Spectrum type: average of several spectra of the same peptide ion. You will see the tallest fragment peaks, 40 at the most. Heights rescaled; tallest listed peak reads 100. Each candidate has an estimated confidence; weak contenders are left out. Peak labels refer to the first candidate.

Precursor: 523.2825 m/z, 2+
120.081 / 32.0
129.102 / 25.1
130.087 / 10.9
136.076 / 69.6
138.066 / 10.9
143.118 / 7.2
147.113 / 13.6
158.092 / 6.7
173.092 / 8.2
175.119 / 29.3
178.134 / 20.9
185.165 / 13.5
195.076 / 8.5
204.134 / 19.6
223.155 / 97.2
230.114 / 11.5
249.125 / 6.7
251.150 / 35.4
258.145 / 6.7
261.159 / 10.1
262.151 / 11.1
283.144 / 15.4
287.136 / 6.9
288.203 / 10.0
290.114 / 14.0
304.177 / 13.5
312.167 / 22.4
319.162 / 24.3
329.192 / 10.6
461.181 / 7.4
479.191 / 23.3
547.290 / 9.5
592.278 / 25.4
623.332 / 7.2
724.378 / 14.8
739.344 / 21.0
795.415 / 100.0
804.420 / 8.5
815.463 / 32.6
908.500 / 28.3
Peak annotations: 120.081: immonium F; 158.092: y1-NH3; 173.092: internal-AT; 175.119: y1; 223.155: a2; 249.125: internal-TF; 251.150: b2; 304.177: b3-H2O; 312.167: y5++; 329.192: y3; 623.332: y5; 724.378: y6; 795.415: y7; 908.500: y8
Proposed sequence: HIATFFPGR
Estimated probability: 0.99
Competing matches: none
Modified residues: none
Elemental formula: C50H72N14O11
Theoretical neutral mass: 1044.5505 Da
Explained intensity: 48%
Bonds covered: 6 of 8
Source protein: Alkaline phosphatase isozyme conversion protein (iap, P10423)
Residues: 39-47
Protein's organism: Escherichia coli
Residues the ladder does not order: P7-G8

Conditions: The analysed material came from Escherichia coli. MS/MS fragmentation: HCD.